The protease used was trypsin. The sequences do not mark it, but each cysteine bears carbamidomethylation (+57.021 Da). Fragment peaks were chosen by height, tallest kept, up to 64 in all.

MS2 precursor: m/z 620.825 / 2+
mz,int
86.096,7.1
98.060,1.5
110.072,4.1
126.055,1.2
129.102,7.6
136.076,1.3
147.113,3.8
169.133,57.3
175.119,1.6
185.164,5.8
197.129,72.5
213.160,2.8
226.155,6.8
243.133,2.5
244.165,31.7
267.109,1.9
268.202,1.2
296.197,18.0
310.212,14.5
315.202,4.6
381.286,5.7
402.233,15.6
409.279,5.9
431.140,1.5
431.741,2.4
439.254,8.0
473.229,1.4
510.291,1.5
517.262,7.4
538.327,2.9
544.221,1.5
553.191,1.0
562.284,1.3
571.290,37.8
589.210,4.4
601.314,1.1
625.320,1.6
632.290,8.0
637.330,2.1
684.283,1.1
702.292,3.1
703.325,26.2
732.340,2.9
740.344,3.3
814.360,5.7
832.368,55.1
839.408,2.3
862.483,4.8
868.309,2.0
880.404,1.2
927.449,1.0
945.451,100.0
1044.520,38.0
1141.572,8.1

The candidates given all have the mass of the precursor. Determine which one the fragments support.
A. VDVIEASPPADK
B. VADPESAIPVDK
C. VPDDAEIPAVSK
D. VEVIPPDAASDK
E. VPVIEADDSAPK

Option E: VPVIEADDSAPK. Totals of matched b and y ions: 3 for A, 3 for B, 6 for C, 5 for D and 18 for E.

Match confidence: 0.99
Explained peaks: y1 (147.11) | y2 (244.17) | y3 (315.20) | y4 (402.23) | y5 (517.26) | y6 (632.29) | y7 (703.33) | y8 (832.37) | y9 (945.45) | y9²⁺ (473.23) | y10 (1044.52) | y11 (1141.57) | y11²⁺ (571.29) | b2 (197.13) | b3 (296.20) | b4 (409.28) | b5 (538.33) | b8 (839.41) | y1-H2O (129.10) | y2-H2O (226.16) | y8-H2O (814.36) | y9-H2O (927.45) | y11-H2O²⁺ (562.28) | a2 (169.13) | a3 (268.20) | a4 (381.29) | internal VI-CO (185.16) | internal VI (213.16) | internal IE (243.13) | internal PVI (310.21) | internal EADD (431.14) | internal PVIE (439.25) | internal PVIEA (510.29) | internal PVIEAD (625.32) | L/I immonium (86.10)